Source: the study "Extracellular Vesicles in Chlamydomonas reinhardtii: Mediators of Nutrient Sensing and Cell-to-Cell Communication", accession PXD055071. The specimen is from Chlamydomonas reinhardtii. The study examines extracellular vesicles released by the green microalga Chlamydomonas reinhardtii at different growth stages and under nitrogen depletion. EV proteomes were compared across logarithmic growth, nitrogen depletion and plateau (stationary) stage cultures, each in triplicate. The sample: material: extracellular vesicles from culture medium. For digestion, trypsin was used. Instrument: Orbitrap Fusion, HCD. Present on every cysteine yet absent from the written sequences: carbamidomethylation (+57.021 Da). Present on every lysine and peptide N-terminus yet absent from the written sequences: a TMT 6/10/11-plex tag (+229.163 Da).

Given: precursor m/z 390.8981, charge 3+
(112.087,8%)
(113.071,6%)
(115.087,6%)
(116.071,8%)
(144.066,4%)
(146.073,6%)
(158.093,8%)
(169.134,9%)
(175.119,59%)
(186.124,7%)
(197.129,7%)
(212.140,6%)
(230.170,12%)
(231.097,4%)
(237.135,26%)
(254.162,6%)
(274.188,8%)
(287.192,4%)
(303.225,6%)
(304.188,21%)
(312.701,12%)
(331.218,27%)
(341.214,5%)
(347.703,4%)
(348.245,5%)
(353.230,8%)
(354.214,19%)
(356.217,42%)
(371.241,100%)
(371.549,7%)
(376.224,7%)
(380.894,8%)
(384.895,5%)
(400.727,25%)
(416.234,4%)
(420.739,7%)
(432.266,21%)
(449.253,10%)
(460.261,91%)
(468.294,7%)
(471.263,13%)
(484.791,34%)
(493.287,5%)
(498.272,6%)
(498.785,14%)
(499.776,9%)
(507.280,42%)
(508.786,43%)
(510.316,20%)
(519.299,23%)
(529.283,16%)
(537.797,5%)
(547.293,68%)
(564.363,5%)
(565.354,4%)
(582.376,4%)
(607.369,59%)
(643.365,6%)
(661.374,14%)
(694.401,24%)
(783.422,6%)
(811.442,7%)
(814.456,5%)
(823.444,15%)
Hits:
* TESPRPVR - 99%
Molecular formula: C47[13C]4H88N15[15N]O15 | Error: +0.4 ppm | Matched intensity: 71% | Neutral mass: 1169.672 Da | Stretches of unproven order: P4-R5
Peak annotations: 175.119 y_1, 274.188 y_2, 371.241 y_3, 186.124 y_3(2+), 312.701 y_5(2+), 356.217 y_6(2+), 420.739 y_7(2+), 331.218 b_1, 460.261 b_2, 547.293 b_3, 400.727 b_5(2+), 449.253 b_6(2+), 498.785 b_7(2+), 158.093 y_1-17, 353.230 y_3-18, 354.214 y_3-17, 510.316 y_4-17, 607.369 y_5-17, 304.188 y_5-17(2+), 694.401 y_6-17, 347.703 y_6-17(2+), 823.444 y_7-17, 529.283 b_3-18, 783.422 b_5-17, 303.225 a_1, 432.266 a_2, 519.299 a_3, 384.895 prec-18(3+), 169.134 PV-28 internal, 197.129 PV internal, 254.162 PR internal, 112.087 imm. R-17, 230.170 whole tag